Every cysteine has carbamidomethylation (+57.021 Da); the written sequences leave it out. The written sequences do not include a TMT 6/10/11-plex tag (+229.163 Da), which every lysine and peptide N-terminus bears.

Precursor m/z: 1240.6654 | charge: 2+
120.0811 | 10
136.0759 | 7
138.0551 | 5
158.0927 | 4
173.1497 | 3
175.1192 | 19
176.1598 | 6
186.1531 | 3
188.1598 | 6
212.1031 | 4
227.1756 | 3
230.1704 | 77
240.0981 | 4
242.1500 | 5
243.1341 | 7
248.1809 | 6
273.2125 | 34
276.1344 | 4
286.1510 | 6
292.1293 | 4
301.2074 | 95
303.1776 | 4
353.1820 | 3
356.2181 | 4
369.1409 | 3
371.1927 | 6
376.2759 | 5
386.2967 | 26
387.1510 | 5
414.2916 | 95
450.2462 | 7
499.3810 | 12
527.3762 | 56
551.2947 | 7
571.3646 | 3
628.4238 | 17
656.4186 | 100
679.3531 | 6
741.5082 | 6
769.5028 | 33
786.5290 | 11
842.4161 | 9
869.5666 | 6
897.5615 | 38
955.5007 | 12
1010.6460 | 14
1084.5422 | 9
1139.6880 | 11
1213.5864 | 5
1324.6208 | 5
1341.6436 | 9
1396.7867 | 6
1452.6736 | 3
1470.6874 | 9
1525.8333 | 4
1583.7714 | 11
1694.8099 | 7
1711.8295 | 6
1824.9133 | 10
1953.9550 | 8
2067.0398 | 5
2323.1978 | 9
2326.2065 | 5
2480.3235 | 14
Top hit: ALLELQLEQEELYQTFQR
Confidence in the match: very strong
Formula: C109[13C]4H179N26[15N]O35
Calculated monoisotopic mass: 2479.3161 Da
Cleavages seen: 17 of 17
Neutral mass: 2479.316 Da
Order taken from the database: none
Marked peaks:
120.0811 | 10 imm(F)
136.0759 | 7 imm(Y)
138.0551 | 5 ?
158.0927 | 4 y1-17
173.1497 | 3 ?
175.1192 | 19 y1
176.1598 | 6 ?
186.1531 | 3 ?
188.1598 | 6 ?
212.1031 | 4 ?
227.1756 | 3 int. LL
230.1704 | 77 tag ion
240.0981 | 4 ?
242.1500 | 5 int. LQ
243.1341 | 7 int. LE
248.1809 | 6 ?
273.2125 | 34 a1
276.1344 | 4 int. FQ
286.1510 | 6 y2-17
292.1293 | 4 int. YQ
301.2074 | 95 b1
303.1776 | 4 y2
353.1820 | 3 int. ELQ-18
356.2181 | 4 int. LLE
369.1409 | 3 int. EQE-18
371.1927 | 6 int. ELQ
376.2759 | 5 ?
386.2967 | 26 a2
387.1510 | 5 int. EQE
414.2916 | 95 b2
450.2462 | 7 y3
499.3810 | 12 a3
527.3762 | 56 b3
551.2947 | 7 y4
571.3646 | 3 ?
628.4238 | 17 a4
656.4186 | 100 b4
679.3531 | 6 y5
741.5082 | 6 a5
769.5028 | 33 b5
786.5290 | 11 ?
842.4161 | 9 y6
869.5666 | 6 a6
897.5615 | 38 b6
955.5007 | 12 y7
1010.6460 | 14 b7
1084.5422 | 9 y8
1139.6880 | 11 b8
1213.5864 | 5 y9
1324.6208 | 5 y10-17
1341.6436 | 9 y10
1396.7867 | 6 b10
1452.6736 | 3 y11-18
1470.6874 | 9 y11
1525.8333 | 4 b11
1583.7714 | 11 y12
1694.8099 | 7 y13-17
1711.8295 | 6 y13
1824.9133 | 10 y14
1953.9550 | 8 y15
2067.0398 | 5 y16
2323.1978 | 9 ?
2326.2065 | 5 ?
2480.3235 | 14 parent

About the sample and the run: Sample details: organism: Eulimnogammarus cyaneus; material: whole body; mixed conditions: heat shock (24.6 °C, 24 h), control 6 °C before and after exposition, pooled reference. Peptides were produced with trypsin as the protease. Measured on Q Exactive. Note that fragments of known charge are reported as if singly charged.